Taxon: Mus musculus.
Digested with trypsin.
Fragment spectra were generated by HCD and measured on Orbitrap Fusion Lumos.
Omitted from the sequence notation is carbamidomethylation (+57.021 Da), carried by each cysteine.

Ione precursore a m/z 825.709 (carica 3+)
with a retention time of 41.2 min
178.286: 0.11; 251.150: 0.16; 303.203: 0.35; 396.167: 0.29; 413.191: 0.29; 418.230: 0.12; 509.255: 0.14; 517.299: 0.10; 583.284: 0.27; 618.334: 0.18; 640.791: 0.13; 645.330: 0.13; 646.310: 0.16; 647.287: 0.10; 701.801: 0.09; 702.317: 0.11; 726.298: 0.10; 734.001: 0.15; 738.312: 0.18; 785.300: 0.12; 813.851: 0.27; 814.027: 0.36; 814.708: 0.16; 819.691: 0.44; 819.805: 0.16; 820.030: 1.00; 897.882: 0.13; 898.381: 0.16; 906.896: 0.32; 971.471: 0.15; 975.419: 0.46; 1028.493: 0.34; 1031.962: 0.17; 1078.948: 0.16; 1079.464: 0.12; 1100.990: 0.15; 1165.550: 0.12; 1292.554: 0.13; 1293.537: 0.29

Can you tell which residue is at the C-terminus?
K = lysine.

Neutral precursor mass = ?
2474.105 Da; that is (m/z − 1.00728) times 3.

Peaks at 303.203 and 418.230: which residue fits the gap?
The residue matching the gap of 115.027 is aspartate (D), residue mass 115.027.

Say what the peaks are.
303.20 -> y3 +GVK, 418.23 -> y4 +D, 517.30 -> y5 +V, 618.33 -> y6 +T, 971.47 -> y9 +SEH, 1028.49 -> y10 +G, 1165.55 -> y11 +H, 583.28 -> y11++, 640.79 -> y12++ +D, 813.85 -> y16++, 906.90 -> y17++ +W, 975.42 -> y18++ +H, 1031.96 -> y19++ +L, 734.00 -> y20+++ +H, 413.19 -> b3 +QFH, 897.88 -> y17-H2O++, 898.38 -> y17-NH3++, 396.17 -> b3-NH3, 509.26 -> b4-NH3, 645.33 -> b5-H2O, 646.31 -> b5-NH3, 1292.55 -> b11-H2O, 1293.54 -> b11-NH3, 819.69 -> precursor-H2O+++, 820.03 -> precursor-NH3+++, 251.15 -> internal-HL

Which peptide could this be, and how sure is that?
QFHLHWGSSDDHGSEHTVDGVK, probability 99%